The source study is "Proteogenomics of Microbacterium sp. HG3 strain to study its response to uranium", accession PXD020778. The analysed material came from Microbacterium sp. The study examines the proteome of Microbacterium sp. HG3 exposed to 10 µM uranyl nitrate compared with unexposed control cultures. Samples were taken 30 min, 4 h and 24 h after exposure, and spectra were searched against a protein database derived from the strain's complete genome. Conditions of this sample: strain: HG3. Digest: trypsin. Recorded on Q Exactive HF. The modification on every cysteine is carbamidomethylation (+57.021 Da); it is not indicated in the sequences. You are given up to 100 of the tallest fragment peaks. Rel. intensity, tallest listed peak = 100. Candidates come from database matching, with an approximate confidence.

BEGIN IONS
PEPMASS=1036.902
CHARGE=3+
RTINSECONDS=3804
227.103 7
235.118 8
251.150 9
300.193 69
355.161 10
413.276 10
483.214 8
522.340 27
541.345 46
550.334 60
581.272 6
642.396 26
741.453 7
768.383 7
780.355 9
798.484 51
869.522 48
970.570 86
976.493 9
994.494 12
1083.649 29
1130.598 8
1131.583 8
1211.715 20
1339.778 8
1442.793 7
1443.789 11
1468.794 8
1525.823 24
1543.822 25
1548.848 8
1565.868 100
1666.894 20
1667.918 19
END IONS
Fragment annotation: 541.35 y5; 642.40 y6 +T; 741.45 y7 +V; 798.48 y8 +G; 869.52 y9 +A; 970.57 y10 +T; 1083.65 y11 +L; 1211.72 y12 +Q; 1339.78 y13 +Q; 1468.79 y14 +E; 1565.87 y15 +P; 1666.89 y16 +T; 300.19 b3 +SLV; 413.28 b4 +I; 550.33 b5 +H; 1130.60 b11; 1442.79 b14 +AQL; 1543.82 b15 +T; 1548.85 y15-NH3; 1525.82 b15-H2O; 522.34 a5; 227.10 internal PE; 235.12 internal HP; 251.15 internal IH; 355.16 internal PEQ; 581.27 internal PGSTTH; 1443.79 b14 13C
Best match: SLVIHPGSTTHAQLTPEQQLTAGVTPGLVR
Match confidence: 99%
Chemical formula: C136H226N40O43; Calculated monoisotopic mass: 3107.6727 Da; Cleavages seen: 16 of 29; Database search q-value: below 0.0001; Precursor neutral mass: 3107.684 Da